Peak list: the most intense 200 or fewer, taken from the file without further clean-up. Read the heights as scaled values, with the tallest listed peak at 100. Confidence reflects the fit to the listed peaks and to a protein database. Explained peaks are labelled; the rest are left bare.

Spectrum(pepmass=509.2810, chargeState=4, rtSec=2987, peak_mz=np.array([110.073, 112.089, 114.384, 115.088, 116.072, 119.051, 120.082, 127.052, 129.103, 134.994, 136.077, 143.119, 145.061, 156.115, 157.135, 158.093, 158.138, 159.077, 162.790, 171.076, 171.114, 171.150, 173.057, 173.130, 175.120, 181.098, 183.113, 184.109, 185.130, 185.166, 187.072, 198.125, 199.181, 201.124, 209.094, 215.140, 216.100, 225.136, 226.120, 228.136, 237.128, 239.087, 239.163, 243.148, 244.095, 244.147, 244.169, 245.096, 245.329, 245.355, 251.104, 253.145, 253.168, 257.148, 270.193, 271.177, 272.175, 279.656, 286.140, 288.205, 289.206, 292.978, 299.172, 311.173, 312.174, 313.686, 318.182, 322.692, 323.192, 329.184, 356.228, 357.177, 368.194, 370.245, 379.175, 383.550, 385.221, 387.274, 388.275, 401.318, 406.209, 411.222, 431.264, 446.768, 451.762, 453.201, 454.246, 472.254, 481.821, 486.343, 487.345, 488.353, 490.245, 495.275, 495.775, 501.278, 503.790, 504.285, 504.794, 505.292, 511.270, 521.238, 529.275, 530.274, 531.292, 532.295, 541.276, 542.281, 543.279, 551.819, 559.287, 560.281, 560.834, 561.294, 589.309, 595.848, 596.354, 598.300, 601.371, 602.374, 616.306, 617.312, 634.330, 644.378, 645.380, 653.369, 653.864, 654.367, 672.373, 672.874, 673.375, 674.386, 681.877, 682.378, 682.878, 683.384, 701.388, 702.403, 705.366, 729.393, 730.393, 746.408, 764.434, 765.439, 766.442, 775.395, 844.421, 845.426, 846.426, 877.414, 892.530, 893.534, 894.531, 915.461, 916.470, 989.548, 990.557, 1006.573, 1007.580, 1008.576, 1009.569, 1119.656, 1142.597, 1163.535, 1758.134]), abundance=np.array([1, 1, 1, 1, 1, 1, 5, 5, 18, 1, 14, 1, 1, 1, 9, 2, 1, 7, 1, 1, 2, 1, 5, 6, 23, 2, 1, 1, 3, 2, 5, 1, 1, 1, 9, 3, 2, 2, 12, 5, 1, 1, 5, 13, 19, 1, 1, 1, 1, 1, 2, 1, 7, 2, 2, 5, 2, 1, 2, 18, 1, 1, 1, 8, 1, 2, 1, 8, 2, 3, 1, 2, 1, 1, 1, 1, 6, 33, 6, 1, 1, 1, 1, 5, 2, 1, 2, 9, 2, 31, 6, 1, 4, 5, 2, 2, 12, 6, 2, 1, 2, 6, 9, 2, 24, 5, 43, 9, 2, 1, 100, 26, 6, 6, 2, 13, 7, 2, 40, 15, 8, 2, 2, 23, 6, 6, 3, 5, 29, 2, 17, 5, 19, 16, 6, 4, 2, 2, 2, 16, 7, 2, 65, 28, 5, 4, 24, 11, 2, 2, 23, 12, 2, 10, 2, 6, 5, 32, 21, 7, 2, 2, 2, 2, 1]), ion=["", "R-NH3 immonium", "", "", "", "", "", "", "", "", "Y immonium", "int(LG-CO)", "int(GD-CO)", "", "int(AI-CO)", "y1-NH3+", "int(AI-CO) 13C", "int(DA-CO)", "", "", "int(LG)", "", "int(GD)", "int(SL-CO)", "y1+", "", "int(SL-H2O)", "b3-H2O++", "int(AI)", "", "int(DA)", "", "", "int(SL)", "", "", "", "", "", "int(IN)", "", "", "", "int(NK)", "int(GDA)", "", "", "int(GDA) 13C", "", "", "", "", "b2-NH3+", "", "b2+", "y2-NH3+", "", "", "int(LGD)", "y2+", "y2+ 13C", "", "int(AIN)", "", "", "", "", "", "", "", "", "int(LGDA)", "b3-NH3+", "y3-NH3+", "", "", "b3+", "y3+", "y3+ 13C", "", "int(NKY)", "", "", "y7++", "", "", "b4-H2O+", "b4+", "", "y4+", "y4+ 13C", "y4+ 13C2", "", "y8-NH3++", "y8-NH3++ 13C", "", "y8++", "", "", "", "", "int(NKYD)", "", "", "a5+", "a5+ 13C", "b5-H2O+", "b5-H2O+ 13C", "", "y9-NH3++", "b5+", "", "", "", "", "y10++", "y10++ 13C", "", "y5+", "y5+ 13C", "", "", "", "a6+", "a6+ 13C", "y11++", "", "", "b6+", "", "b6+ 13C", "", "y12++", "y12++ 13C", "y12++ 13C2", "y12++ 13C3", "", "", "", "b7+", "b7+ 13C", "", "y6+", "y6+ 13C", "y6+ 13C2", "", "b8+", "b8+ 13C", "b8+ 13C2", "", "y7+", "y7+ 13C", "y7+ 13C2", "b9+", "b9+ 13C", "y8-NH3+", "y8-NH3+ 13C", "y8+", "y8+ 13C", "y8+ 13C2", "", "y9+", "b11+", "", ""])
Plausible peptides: {"LRN[Deamidated]SSLGDAINKYDVVIR": "very high, 99%"}
Calculated mass: 2033.0906 Da
Precursor mass error: +2.1 ppm
Explained intensity: 80%
Bond coverage: 16 of 17
Protein match: CMP-N-acetylneuraminate-beta-galactosamide-alpha-2,3-sialyltransferase 4 (ST3GAL4, Q11206)
Residues: 129-146
Measured neutral mass: 2033.095 Da
Order taken from the database: L1-R2

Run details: Species: Homo sapiens. Enzymatic digestion was performed using trypsin. Fragmentation: HCD.